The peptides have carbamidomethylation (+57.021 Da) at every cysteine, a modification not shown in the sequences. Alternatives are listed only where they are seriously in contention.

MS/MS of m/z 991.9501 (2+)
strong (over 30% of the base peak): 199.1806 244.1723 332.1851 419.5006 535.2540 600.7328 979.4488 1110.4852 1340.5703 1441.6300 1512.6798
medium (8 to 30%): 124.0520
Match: LIDEATTEMDSELCEVK
Est. probability: 90%
Precursor error: -0.2 ppm
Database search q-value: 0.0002
Protein: Transmembrane GTPase Marf (LOC113504448, A0A7E5WP95)
Organism: Trichoplusia ni
Precursor neutral mass: 1981.886 Da
Residues whose order the peaks leave open: L1-E4, T7-E8, D10-L13, C14-K17
Peak assignments:
1340.5703	y11
1441.6300	y12
1110.4852	y9
199.1806	a2
1512.6798	y13
979.4488	y8
535.2540	y4

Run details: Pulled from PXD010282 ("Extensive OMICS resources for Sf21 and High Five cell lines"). Species in the dataset: Spodoptera frugiperda and Trichoplusia ni. Conditions of this sample: strain: High Five; material: cells; extract: tryptic peptides, high pH reversed-phase prefractionated; method: MaxQuant Andromeda peak list, HCD FTMS. The sample was digested using trypsin. Processing: isotope clusters collapsed and converted to charge 1; other peaks left as measured.